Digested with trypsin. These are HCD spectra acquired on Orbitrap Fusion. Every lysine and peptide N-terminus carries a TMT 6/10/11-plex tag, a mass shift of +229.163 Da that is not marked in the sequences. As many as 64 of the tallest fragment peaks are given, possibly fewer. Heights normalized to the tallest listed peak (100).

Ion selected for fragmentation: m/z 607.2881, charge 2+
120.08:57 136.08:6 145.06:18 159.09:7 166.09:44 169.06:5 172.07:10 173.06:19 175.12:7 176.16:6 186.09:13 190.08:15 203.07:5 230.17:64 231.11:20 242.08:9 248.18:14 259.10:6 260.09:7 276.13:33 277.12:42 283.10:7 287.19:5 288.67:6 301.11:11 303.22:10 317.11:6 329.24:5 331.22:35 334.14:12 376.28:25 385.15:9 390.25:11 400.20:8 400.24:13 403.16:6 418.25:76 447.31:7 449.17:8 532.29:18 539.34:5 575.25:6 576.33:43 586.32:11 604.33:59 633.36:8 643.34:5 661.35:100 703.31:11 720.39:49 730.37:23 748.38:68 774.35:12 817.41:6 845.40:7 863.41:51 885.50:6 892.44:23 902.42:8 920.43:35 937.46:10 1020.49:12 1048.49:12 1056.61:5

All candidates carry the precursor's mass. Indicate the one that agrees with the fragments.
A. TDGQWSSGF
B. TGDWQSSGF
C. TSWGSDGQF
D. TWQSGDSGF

Choose C, TSWGSDGQF. The b and y ion matches total 4 for A, 4 for B, 9 for C and 3 for D.

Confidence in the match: 99%
Matched peaks: imm. F 120.08 | internal GS 145.06 | imm. W 159.09 | y1 166.09 | internal DG 173.06 | internal GQ 186.09 | internal SD 203.07 | tag ion 230.17 | internal GSD-H2O 242.08 | internal GSD 260.09 | y2-H2O 276.13 | y2-NH3 277.12 | internal DGQ 301.11 | a1 303.22 | b1 331.22 | y3-NH3 334.14 | a2 390.25 | b2-H2O 400.24 | b2 418.25 | y4-NH3 449.17 | a3 576.33 | b3-H2O 586.32 | b3 604.33 | a4 633.36 | b4-H2O 643.34 | b4 661.35 | a5 720.39 | b5-H2O 730.37 | b5 748.38 | b6-H2O 845.40 | b6 863.41 | a7 892.44 | b7-H2O 902.42 | b7 920.43 | a8 1020.49 | b8 1048.49